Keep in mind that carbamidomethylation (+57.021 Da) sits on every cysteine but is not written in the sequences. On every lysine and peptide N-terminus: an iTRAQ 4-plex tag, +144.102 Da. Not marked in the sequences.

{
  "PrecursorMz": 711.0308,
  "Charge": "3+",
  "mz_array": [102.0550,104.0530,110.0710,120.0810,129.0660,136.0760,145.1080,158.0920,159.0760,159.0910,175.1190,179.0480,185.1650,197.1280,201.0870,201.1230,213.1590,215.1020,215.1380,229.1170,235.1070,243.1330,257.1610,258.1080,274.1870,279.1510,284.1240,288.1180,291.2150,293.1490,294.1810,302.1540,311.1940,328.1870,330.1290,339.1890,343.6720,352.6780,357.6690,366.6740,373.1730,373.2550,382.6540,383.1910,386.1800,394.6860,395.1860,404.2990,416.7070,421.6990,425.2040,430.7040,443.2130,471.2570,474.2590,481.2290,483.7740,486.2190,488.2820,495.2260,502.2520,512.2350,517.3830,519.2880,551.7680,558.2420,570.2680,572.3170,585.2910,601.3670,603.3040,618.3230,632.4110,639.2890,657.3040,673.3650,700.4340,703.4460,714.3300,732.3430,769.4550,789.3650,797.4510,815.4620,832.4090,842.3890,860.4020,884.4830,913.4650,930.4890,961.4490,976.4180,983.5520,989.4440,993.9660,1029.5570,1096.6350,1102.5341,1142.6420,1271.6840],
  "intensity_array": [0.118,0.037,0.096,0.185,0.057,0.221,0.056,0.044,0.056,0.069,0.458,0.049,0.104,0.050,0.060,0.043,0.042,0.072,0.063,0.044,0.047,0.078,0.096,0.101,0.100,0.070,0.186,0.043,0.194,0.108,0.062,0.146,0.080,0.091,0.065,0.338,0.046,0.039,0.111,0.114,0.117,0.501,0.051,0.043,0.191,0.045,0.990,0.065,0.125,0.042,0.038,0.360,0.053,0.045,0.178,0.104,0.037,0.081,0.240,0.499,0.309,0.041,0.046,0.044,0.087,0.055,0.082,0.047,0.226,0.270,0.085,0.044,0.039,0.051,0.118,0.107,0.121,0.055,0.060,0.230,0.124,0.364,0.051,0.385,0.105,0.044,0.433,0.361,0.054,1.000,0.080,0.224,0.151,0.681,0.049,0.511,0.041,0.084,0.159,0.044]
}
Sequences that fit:
1. GHYTEGAELVDS[+27.9949]VLDVVR	high
Chemical formula: C90[13C]3H147N24[15N]O32; Calculated monoisotopic mass: 2130.0715 Da; Mass error: -0.4 ppm; Intensity explained: 77%; Bond coverage: 16 of 17; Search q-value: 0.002; Observed mass: 2130.071 Da; Order not fixed by the main ion series: G1-H2
Explained peaks: [(930.4890, "y8"), (395.1860, "b6²⁺"), (989.4440, "b8"), (1029.5570, "y9"), (373.2550, "y3"), (495.2260, "b8²⁺"), (175.1190, "y1"), (860.4020, "b7"), (815.4620, "y7"), (789.3650, "b6"), (430.7040, "b7²⁺"), (339.1890, "b2"), (502.2520, "b3"), (601.3670, "y5"), (488.2820, "y4"), (732.3430, "b5"), (585.2910, "b4-H2O"), (136.0760, "imm. Y"), (386.1800, "b6-H2O²⁺"), (474.2590, "a3"), (1142.6420, "y10"), (302.1540, "b4²⁺"), (700.4340, "y6"), (102.0550, "imm. E"), (366.6740, "b5²⁺"), (357.6690, "b5-H2O²⁺"), (293.1490, "b4-H2O²⁺"), (832.4090, "a7"), (185.1650, "internal-LV-CO"), (258.1080, "internal-EGA"), (274.1870, "y2"), (257.1610, "y2-NH3"), (110.0710, "imm. H"), (328.1870, "internal-LVD"), (551.7680, "b9²⁺"), (603.3040, "b4"), (1102.5341, "b9"), (486.2190, "b8-H2O²⁺"), (311.1940, "a2"), (961.4490, "a8"), (243.1330, "internal-EL"), (215.1020, "internal-VD"), (330.1290, "internal-VDS[+27.9949]"), (215.1380, "internal-EL-CO"), (201.0870, "internal-AE"), (714.3300, "b5-H2O"), (129.0660, "internal-GA"), (145.1080, "cleaved tag"), (913.4650, "y8-NH3"), (443.2130, "internal-LVDS[+27.9949]"), (797.4510, "y7-H2O"), (471.2570, "y4-NH3"), (158.0920, "y1-NH3"), (229.1170, "internal-LD"), (842.3890, "b7-H2O"), (1271.6840, "y11"), (201.1230, "internal-LD-CO"), (288.1180, "internal-TEG"), (421.6990, "b7-H2O²⁺"), (213.1590, "internal-LV")]

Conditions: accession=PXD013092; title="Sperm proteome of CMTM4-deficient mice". Sample origin: Mus musculus. The sample: material: sperm; itraq mix: Cmtm4 knockout and wild type. Digestion of the proteins employed trypsin. Spectra from Q Exactive.